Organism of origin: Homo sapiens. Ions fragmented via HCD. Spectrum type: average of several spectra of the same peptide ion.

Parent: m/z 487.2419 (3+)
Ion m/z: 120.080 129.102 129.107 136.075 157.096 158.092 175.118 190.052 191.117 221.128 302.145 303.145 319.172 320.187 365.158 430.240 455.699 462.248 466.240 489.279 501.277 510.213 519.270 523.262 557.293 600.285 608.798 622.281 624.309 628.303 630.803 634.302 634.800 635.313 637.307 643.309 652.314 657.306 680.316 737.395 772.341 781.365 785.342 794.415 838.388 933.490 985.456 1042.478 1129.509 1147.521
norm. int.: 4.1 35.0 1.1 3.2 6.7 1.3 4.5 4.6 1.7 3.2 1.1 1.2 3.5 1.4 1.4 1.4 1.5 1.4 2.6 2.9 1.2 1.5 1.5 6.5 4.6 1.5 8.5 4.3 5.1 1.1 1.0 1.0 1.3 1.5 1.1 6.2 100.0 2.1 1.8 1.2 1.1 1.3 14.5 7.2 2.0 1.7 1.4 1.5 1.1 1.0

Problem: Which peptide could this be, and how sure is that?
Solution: VSC[+57.0215]YRGLTGFGSR, 0.99

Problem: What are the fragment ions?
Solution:
* 120.080 = immonium F
* 136.075 = immonium Y
* 158.092 = y1-NH3
* 175.118 = y1
* 302.145 = y3-NH3
* 319.172 = y3
* 466.240 = y4
* 523.262 = y5
* 557.293 = y10++
* 624.309 = y6
* 628.303 = y11-H2O++
* 634.302 = b12-H2O++
* 634.800 = b12-H2O++ 13C
* 635.313 = b12-H2O++ 13C2
* 637.307 = y11++
* 643.309 = b12++
* 737.395 = y7
* 794.415 = y8
* 933.490 = y9-NH3

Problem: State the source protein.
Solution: Keratin, type II cuticular Hb5 (KRT85, P78386), residues 42 to 54.

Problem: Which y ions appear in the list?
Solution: y1, y3, y4, y5, y6, y7, y8, y10 and y11.

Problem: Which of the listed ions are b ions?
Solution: b12.